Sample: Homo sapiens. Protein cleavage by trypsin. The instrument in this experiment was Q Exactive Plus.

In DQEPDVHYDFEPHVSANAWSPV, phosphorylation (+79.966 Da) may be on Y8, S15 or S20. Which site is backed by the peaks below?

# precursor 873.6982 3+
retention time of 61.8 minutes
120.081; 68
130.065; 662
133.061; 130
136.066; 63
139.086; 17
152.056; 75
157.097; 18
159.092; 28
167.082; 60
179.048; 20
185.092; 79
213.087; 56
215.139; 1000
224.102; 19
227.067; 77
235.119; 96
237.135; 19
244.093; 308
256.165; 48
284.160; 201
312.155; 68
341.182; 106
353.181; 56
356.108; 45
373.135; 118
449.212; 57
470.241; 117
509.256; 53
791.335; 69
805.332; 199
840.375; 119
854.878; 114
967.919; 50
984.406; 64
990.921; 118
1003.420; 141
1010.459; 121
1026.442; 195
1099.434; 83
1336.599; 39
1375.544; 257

The peptide is DQEPDVHYDFEPHVSANAWS(+79.97)PV, with the modification on S20. On the basis of b17(2+) at 990.921 and b18(2+) at 1026.442, the site that fits is S20, not S15. b13(2+) at 805.332, b18(2+) at 1026.442 and b11 at 1375.544 can be explained by S20 but not by Y8.

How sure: high, 99%
Ions assigned: y2 = 215.139; b2 = 244.093; b3 = 373.135; b8 = 984.406; b9 = 1099.434; b11 = 1375.544; b13(2+) = 805.332; b17(2+) = 990.921; b18(2+) = 1026.442; y3-98 = 284.160; y4-98 = 470.241; b2-17 = 227.067; b3-17 = 356.108; internal PD-28 = 185.092; internal PD = 213.087; internal PH = 235.119; internal VH = 237.135; internal PDV = 312.155; internal PDVH = 449.212; Imm-F = 120.081; Imm-W = 159.092